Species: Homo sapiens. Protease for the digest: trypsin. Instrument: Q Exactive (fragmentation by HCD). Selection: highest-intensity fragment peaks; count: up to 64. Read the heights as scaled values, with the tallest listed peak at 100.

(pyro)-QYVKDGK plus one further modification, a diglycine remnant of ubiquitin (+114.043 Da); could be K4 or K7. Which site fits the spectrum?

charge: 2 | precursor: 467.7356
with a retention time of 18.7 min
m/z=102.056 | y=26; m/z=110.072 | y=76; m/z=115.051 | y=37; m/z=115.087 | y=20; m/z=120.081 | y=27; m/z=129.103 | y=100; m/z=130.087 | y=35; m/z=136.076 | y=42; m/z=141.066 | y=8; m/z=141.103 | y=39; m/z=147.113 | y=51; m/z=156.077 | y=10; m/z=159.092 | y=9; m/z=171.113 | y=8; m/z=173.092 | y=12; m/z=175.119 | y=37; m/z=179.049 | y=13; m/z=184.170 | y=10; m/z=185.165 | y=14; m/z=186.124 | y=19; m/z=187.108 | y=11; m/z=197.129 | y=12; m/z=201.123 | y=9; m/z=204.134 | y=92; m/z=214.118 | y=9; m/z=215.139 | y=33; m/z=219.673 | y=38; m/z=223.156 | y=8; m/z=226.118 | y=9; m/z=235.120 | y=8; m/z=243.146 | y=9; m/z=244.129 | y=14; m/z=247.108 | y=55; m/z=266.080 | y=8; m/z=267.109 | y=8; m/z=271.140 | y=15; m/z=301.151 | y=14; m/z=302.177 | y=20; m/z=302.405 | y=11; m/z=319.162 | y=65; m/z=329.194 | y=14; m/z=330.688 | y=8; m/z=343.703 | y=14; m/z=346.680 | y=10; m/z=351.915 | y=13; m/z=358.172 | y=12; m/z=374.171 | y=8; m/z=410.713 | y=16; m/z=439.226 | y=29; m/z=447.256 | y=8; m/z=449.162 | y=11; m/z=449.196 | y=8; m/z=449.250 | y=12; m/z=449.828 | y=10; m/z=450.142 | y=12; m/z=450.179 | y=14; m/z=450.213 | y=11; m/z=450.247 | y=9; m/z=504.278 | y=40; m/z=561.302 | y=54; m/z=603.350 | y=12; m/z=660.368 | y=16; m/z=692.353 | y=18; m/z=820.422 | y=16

Placement on K4 fits y1+ at 147.113, y2+ at 204.134 and y3+ at 319.162; placement on K7 does not. The peptide is (pyro)-QYVK(gg)DGK, with the modification on K4.

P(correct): 0.99
Peak identities: 129.103 is y1-H2O+, 130.087 is y1-NH3+, 136.076 is immonium Y, 147.113 is y1+, 186.124 is y2-H2O+, 187.108 is y2-NH3+, 204.134 is y2+, 247.108 is a2+, 301.151 is y3-H2O+, 319.162 is y3+, 330.688 is y5++, 374.171 is b3+, 561.302 is y4+, 660.368 is y5+